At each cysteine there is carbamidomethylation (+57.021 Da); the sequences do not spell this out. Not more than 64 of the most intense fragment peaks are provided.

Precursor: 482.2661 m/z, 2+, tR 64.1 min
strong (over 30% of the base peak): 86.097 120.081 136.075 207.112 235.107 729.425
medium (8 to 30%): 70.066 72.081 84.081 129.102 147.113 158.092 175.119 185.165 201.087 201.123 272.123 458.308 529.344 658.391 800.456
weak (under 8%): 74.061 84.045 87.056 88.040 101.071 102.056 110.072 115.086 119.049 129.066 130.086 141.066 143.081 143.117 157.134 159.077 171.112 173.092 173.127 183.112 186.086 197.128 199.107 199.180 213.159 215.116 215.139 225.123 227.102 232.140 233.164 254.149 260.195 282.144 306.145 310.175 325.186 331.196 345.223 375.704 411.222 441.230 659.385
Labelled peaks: 84.045 immonium E-H2O | 86.097 immonium L/I | 102.056 immonium E | 115.086 int. AA-CO | 136.075 immonium Y | 143.081 int. AA | 143.117 int. LG-CO | 158.092 y1-NH3 | 171.112 int. LG | 173.092 int. AE-CO | 175.119 y1 | 201.087 int. AE | 207.112 a2 | 215.116 y2-NH3 | 232.140 y2 | 235.107 b2 | 272.123 int. AAE | 306.145 b3 | 345.223 y3 | 458.308 y4 | 529.344 y5 | 658.391 y6 | 659.385 y6 iso1 | 729.425 y7 | 800.456 y8
Best candidate: YAAEALLGR - 99%
PTMs: none
Formula: C43H70N12O13

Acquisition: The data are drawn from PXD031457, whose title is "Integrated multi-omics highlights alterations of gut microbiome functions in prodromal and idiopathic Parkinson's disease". Protease used: trypsin. Instrument used: Q Exactive HF.